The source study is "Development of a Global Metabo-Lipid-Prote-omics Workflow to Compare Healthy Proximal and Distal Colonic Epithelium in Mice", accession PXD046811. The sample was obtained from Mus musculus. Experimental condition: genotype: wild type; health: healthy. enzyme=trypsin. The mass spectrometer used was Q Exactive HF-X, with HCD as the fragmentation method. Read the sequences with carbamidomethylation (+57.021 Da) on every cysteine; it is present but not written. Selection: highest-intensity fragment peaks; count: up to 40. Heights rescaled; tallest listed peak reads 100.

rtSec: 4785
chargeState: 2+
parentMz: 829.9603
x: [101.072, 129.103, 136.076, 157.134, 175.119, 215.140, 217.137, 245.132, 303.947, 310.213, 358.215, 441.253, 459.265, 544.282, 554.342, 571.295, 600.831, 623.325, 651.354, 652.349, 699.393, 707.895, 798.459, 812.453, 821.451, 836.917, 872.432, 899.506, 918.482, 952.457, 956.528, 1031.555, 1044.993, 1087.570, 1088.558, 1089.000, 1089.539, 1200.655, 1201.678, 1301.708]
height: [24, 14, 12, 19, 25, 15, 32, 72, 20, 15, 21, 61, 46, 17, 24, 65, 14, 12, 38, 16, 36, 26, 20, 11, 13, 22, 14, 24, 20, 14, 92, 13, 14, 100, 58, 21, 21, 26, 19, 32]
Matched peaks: y1 +R = 175.119, y5 = 571.295, y6 +K = 699.393, y7 +V = 798.459, y8 +T = 899.506, y9 +G = 956.528, y10 +M = 1087.570, y11 +I = 1200.655, y11^2+ = 600.831, y12 +T = 1301.708, y12^2+ = 651.354, y13^2+ +I = 707.895, b2 +ML = 245.132, b3 +I = 358.215, b4 +T = 459.265, b4-H2O = 441.253, b5-H2O = 554.342, a2 = 217.137, precursor-NH3^2+ = 821.451, int. IT = 215.140
Call: MLITIMGTVKPNANR
ID confidence: very high, 99%
Share of listed intensity explained: 68%
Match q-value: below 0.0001
Protein match: Galectin-3 (Lgals3, P16110)
Protein positions: 144-158
Taxon: Mus musculus